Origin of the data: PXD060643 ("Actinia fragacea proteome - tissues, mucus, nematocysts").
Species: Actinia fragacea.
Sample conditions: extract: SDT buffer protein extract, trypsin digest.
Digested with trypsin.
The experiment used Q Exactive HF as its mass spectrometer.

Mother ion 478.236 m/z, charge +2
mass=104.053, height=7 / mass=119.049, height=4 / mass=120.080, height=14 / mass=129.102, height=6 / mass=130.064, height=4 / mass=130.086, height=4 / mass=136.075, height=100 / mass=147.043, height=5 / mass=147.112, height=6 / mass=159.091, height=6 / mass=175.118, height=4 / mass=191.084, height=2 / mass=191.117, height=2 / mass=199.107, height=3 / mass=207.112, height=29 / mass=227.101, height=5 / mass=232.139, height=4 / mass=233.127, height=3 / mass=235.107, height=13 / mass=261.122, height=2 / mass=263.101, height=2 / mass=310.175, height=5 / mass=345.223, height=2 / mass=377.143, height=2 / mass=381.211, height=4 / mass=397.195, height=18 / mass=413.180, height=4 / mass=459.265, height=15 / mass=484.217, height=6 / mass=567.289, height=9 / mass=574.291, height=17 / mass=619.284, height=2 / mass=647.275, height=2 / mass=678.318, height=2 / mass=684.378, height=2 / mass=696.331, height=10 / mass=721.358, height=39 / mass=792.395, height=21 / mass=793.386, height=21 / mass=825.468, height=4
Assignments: y1 = 175.12 | y2 = 232.14 | y3 = 345.22 | y4 = 459.27 | y5 = 574.29 | y6 = 721.36 | y7 = 792.40 | b2 = 235.11 | a2 = 207.11 | int. FD = 263.10 | int. FDN = 377.14 | imm F = 120.08 | imm Y = 136.08
Best hit: YAFDNIGR (confidence 0.99)
Chemical formula: C43H62N12O13
Calculated monoisotopic mass: 954.4559 Da
Matched intensity: 64%
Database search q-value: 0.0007
Precursor neutral mass: 954.457 Da
Termini: one end was not made by the enzyme
Order taken from the database: none